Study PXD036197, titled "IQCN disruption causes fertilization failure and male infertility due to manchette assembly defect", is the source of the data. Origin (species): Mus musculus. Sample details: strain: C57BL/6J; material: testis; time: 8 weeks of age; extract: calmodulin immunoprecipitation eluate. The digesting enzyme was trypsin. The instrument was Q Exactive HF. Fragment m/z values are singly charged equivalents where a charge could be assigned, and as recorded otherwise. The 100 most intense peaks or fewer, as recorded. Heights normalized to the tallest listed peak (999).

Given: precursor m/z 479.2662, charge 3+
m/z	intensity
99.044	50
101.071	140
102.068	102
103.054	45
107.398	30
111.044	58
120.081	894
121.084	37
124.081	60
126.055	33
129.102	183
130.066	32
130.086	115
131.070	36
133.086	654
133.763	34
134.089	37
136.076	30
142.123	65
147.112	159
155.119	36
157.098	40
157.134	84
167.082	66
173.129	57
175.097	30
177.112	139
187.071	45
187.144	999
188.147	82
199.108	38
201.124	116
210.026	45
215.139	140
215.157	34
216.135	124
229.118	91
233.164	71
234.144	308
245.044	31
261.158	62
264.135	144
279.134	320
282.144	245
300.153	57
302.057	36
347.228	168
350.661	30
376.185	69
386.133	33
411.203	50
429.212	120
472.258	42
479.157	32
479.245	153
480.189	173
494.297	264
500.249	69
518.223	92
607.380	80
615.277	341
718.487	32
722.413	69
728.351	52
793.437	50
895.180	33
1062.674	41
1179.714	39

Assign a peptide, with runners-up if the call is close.
TIPPSFADIFLSK (prob. 0.99)

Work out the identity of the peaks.
a2 (187.144), F immonium (120.081), int PPSFAD (615.277), y2 (234.144), y4 (494.297), int PPS (282.144), y1-H2O (129.102), y3 (347.228), y1 (147.112), int PPS-H2O (264.135), b2 (215.139), y2-H2O (216.135), int PPSF (429.212), int LS (201.124), y1-NH3 (130.086), int PSFAD (518.223), int DI (229.118), a2+i (188.147), y5 (607.380), int IF-CO (233.164), int PPSFA (500.249), int DIF (376.185), y6 (722.413), int IF (261.158), int ADI (300.153), int LS-CO (173.129), y7 (793.437), int AD (187.071), F immonium+i (121.084)

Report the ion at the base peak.
You are looking at a2 at m/z 187.144, which corresponds to the first 2 residues (TI), charge 1+, minus CO.

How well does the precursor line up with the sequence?
Since the calculated m/z is 479.2659, the error works out to +0.6 ppm.

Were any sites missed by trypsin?
Zero.

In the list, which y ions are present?
y1, y2, y3, y4, y5, y6 and y7.